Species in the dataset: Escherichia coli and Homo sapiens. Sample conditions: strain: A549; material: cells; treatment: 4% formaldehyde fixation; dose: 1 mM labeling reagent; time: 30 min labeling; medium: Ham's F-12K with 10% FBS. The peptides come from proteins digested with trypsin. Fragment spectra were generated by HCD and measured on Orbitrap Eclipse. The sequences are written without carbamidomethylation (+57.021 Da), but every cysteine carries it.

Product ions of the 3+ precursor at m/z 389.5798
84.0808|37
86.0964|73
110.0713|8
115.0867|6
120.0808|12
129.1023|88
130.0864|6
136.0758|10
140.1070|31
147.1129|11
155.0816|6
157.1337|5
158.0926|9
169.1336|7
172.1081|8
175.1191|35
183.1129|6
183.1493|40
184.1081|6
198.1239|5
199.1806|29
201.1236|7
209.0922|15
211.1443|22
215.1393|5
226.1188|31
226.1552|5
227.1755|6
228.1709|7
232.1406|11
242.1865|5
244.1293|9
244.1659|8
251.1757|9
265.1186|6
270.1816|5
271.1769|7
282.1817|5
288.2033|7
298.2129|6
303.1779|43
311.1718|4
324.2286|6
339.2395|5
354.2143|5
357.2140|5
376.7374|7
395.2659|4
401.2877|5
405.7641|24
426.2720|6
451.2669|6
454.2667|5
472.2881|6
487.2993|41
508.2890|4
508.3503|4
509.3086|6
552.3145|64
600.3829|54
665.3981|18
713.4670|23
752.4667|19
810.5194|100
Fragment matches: 175.1191 y(1) | 232.1406 y(2) | 303.1779 y(3) | 487.2993 y(4) | 600.3829 y(5) | 713.4670 y(6) | 810.5194 y(7) | 405.7641 y(7)^2 | 357.2140 b(3) | 454.2667 b(4) | 158.0926 y(1)-NH3 | 201.1236 a(2) | 426.2720 a(4) | 324.2286 internal PIL | 339.2395 internal KPI | 508.3503 internal PILK[+56.0262] | 84.0808 immonium K-NH3 | 86.0964 immonium L/I
Call: IDKPILK[+56.0262]AGR - 0.90
Mods: propionylation on K7
Molecular formula: C53H95N15O14
Intensity explained: 45%
Taxon: Homo sapiens